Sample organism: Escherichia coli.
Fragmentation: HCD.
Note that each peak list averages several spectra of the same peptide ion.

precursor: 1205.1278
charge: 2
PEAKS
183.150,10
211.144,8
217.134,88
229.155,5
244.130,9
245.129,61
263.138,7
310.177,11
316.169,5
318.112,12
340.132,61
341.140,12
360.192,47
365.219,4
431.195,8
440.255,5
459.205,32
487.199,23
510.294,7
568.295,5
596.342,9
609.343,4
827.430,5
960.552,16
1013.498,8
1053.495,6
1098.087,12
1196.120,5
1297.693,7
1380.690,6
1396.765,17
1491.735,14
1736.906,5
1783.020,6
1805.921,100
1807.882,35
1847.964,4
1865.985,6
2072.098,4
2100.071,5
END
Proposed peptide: DMALIGQALIRDVPNEYSIYK [fairly confident, 90%]
Chemical formula: C108H173N27O33S | Monoisotopic mass: 2408.2410 Da | Intensity explained: 14% | Protein: D-alanyl-D-alanine carboxypeptidase DacA (dacA, P0AEB2) | Location: 193-213 | Taxon: Escherichia coli | Order taken from the database: D1-A3, G6-D12, P14-E16, S18-I19, Y20-K21
Assigned peaks:
ion	m/z
y(2)	310.177
y(4)	510.294
y(8)	1013.498
y(16)	1865.985
b(3)	318.112
b(4)	431.195
b(12)	1297.693
b(13)	1396.765
b(16)	1736.906
b(19)	2100.071
y(16)-H2O	1847.964
a(19)	2072.098
precursor-H2O^2	1196.120